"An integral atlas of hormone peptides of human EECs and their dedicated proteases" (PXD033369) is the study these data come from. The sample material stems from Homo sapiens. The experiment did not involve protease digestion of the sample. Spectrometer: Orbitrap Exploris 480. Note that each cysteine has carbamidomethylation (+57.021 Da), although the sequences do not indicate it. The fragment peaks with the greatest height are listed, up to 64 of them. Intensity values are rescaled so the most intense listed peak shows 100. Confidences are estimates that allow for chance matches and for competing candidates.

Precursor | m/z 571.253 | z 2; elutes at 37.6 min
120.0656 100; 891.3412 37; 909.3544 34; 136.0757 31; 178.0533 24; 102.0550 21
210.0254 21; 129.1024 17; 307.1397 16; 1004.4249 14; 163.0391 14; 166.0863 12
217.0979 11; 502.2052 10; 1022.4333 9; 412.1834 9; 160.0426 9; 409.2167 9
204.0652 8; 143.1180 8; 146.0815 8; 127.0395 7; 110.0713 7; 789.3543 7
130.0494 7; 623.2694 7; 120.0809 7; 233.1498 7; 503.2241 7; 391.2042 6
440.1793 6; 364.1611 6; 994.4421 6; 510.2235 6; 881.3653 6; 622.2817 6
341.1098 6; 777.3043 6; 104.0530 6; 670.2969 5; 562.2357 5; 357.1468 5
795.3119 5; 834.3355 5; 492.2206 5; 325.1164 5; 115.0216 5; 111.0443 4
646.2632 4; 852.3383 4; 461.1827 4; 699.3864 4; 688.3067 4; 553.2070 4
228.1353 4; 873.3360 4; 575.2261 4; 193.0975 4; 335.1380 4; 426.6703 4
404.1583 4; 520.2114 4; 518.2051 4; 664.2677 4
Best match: GGGYGGASGMGGIT [near certain]
Chemical formula: C46H72N14O18S
Calculated mass: 1140.4870 Da
Intensity explained: 55%
Backbone bonds with an ion: 7 of 13
Protein: Keratin, type II cytoskeletal 8 (KRT8, P05787)
Residues: 51-64
Species: Homo sapiens
Measured neutral mass: 1140.491 Da
Residues the ladder does not order: G1-Y4, G5-A7, S8-G9
Assignments: [(102.0550, "y1-H2O"), (104.0530, "immonium M"), (120.0656, "y1"), (136.0757, "immonium Y"), (228.1353, "int GGI"), (233.1498, "y2"), (307.1397, "a4"), (335.1380, "b4"), (492.2206, "a7"), (502.2052, "b7-H2O"), (520.2114, "b7"), (562.2357, "p-H2O++"), (622.2817, "y7"), (646.2632, "b9-H2O"), (664.2677, "b9"), (777.3043, "b10-H2O"), (789.3543, "y10-H2O"), (795.3119, "b10"), (834.3355, "b11-H2O"), (852.3383, "b11"), (891.3412, "b12-H2O"), (909.3544, "b12"), (994.4421, "a13"), (1004.4249, "b13-H2O"), (1022.4333, "b13")]